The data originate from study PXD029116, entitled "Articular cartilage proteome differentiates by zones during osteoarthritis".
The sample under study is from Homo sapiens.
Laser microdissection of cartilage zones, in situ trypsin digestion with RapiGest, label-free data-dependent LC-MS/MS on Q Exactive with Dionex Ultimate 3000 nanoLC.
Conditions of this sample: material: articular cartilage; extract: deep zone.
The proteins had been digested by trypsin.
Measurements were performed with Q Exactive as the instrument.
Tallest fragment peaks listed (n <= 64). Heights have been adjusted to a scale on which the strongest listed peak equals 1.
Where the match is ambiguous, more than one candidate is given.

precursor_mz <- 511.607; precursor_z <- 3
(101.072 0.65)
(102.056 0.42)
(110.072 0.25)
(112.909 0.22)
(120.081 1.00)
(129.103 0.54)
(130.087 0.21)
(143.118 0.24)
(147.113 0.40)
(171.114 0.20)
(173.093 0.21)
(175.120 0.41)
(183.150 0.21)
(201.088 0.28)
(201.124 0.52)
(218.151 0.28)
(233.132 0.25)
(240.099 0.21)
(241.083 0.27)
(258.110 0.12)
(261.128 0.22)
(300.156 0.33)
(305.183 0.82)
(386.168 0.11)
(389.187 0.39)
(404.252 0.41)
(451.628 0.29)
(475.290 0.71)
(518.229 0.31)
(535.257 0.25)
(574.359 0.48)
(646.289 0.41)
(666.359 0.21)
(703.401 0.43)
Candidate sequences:
  M[+15.9949]LQEQLAEVAVSAK - 0.99
Calculated mass: 1531.7916 Da | Protein: Collagen alpha-2(IX) chain (COL9A2, Q14055) | Species: Homo sapiens | Measured neutral mass: 1531.799 Da
Annotated peaks: [(101.07, "immonium Q"), (102.06, "immonium E"), (129.10, "y1-H2O"), (130.09, "y1-NH3"), (143.12, "int. VA-CO"), (147.11, "y1"), (171.11, "int. VA"), (173.09, "int. AE-CO"), (201.09, "int. AE"), (201.12, "y2-NH3"), (218.15, "y2"), (233.13, "a2"), (240.10, "int. QE-H2O"), (258.11, "int. QE"), (261.13, "b2"), (300.16, "int. AEV"), (305.18, "y3"), (386.17, "int. QEQ"), (389.19, "b3"), (404.25, "y4"), (475.29, "y5"), (518.23, "b4"), (574.36, "y6"), (646.29, "b5"), (703.40, "y7")]